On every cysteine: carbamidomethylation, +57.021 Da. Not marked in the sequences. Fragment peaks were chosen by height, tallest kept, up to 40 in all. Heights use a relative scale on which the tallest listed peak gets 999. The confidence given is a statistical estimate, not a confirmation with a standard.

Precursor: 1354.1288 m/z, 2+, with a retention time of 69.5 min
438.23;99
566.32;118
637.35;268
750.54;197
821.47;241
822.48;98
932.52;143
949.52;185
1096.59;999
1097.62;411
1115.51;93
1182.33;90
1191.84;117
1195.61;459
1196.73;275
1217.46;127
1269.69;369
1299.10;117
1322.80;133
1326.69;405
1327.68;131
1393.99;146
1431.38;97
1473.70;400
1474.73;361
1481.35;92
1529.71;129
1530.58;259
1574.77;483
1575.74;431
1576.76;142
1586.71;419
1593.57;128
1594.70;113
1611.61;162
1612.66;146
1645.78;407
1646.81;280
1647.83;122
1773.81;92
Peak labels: 438.23 y3, 566.32 y4, 637.35 y5, 750.54 y6, 821.47 y7, 822.48 y7 isotope, 932.52 y8-NH3, 949.52 y8, 1096.59 y9, 1097.62 y9 isotope, 1115.51 b11-H2O, 1195.61 y10, 1196.73 y10 isotope, 1217.46 b12-NH3, 1326.69 y11, 1327.68 y11 isotope, 1473.70 y12, 1474.73 y12 isotope, 1574.77 y13, 1575.74 y13 isotope, 1593.57 b15-H2O, 1611.61 b15, 1612.66 b15 isotope, 1645.78 y14, 1646.81 y14 isotope, 1773.81 y15
Sequence: YYGGGYGS(+27.99)TQATFMVFQALAQYQK
Conf.: low, 55%
Close rivals: YYGGGYGST(+27.99)QATFMVFQALAQYQK (very low, 20%); (+27.99)-YYGGGYGSTQATFMVFQALAQYQK (very low, 5%)
Observed mass: 2706.243 Da

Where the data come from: Organism of origin: Homo sapiens. The protease used was trypsin. Recorded with CID fragmentation (instrument: LTQ Orbitrap Velos). Low-resolution MS/MS; allow 0.5 m/z on fragment masses.